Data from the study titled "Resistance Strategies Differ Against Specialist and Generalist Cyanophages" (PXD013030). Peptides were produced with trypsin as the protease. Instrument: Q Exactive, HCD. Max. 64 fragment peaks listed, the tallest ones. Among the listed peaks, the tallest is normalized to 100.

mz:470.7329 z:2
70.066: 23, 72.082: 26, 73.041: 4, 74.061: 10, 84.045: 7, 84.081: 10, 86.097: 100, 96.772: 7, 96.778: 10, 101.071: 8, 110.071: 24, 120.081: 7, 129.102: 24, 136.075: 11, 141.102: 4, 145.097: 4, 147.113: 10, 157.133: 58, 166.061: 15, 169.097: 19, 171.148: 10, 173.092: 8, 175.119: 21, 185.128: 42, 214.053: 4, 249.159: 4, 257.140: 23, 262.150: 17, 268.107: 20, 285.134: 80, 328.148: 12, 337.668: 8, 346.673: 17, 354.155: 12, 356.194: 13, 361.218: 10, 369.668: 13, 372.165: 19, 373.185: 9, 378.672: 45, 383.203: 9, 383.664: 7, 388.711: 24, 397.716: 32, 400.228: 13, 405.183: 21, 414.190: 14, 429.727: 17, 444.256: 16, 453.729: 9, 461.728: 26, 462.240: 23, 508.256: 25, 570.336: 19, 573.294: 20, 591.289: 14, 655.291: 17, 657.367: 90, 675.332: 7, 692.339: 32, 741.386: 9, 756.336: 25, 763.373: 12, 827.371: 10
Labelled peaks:
* 175.119 = y1
* 262.150 = y2
* 361.218 = y3
* 508.256 = y4
* 655.291 = y5
* 328.148 = y5^2
* 756.336 = y6
* 378.672 = y6^2
* 827.371 = y7
* 414.190 = y7^2
* 185.128 = b2
* 444.256 = y4-64
* 591.289 = y5-64
* 692.339 = y6-64
* 346.673 = y6-64^2
* 369.668 = y6-18^2
* 763.373 = y7-64
* 405.183 = y7-18^2
* 157.133 = a2
* 461.728 = prec-18^2
* 72.082 = imm V
* 74.061 = imm T
* 86.097 = imm L/I
Possible peptides: {"LATM(+15.99)M(+15.99)VSR": "99%"}
Modifications: oxidation on M4 and oxidation on M5
Elemental formula: C37H69N11O13S2
Monoisotopic mass: 939.4518 Da
Explained intensity: 46%
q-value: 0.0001
Observed mass: 939.451 Da
Order not fixed by the main ion series: none